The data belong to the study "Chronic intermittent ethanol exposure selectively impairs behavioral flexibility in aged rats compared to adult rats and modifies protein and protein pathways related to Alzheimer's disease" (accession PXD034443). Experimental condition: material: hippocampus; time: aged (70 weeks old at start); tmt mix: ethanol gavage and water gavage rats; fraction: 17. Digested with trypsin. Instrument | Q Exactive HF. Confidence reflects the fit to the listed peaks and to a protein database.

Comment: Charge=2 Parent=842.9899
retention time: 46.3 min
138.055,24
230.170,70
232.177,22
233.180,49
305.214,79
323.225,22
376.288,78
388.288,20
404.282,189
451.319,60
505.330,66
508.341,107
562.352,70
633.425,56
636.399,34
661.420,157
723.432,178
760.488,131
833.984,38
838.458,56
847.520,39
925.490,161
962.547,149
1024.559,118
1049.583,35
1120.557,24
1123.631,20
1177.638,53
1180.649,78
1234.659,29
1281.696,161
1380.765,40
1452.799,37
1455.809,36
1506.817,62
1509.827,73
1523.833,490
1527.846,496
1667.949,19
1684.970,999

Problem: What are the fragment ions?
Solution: cleaved tag (305.214); a1 (376.288); b1 (404.282); y1 (451.319); b2 (505.330); y2 (508.341); b3 (562.352); a4 (633.425); y3 (636.399); b4 (661.420); y4 (723.432); b5 (760.488); prec-H2O^2+ (833.984); y5 (838.458); b6 (847.520); y6 (925.490); b7 (962.547); y7 (1024.559); b8 (1049.583); y8 (1123.631); b9 (1177.638); y9 (1180.649); b10 (1234.659); y10 (1281.696); prec (1684.970)

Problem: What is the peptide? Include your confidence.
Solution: (+304.21)-VTGVVSDSQGK(+304.21) (prob. 99%)

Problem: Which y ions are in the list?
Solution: y1, y2, y3, y4, y5, y6, y7, y8, y9 and y10.